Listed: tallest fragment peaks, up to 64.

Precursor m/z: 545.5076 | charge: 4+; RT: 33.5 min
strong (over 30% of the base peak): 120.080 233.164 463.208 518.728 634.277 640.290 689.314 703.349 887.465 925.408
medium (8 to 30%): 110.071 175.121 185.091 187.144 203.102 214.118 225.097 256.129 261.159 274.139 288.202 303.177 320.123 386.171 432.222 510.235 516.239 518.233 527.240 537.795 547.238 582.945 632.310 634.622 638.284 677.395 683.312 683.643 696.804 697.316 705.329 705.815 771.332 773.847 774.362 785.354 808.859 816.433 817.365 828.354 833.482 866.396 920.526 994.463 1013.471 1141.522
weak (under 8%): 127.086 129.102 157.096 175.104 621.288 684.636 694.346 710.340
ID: IFGDLSHQLDQPGHSDEQR (confidence 0.99)
Modified residues: none; Theoretical neutral mass: 2178.0090 Da; Explained intensity: 62%; Bond coverage: 16 of 18; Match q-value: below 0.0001; Taxon: Homo sapiens; Order not fixed by the main ion series: Q8-D10
Fragment matches:
y1: 175.121
y2: 303.177
y3: 432.222
y4: 547.238
y5: 634.277
y6: 771.332
y6^2+: 386.171
y7: 828.354
y8: 925.408
y8^2+: 463.208
y9^2+: 527.240
y12^2+: 705.329
y13^2+: 773.847
y13^3+: 516.239
y14^2+: 817.365
y15^3+: 582.945
y16^3+: 621.288
y17^3+: 640.290
y18^3+: 689.314
b2: 261.159
y9-H2O^2+: 518.233
y9-NH3^2+: 518.728
y12-NH3^2+: 696.804
y14-NH3^2+: 808.859
a2: 233.164
internal SH: 225.097
internal FGD: 320.123
immonium H: 110.071
immonium F: 120.080

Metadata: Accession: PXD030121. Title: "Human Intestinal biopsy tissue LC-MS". Material from Homo sapiens was analysed. Recorded for this sample: material: colon biopsy tissue; clinical group: severe ulcerative colitis; treatment: none (no infliximab history). Enzymatic digestion was performed using trypsin. Setup: Orbitrap Exploris 480, HCD.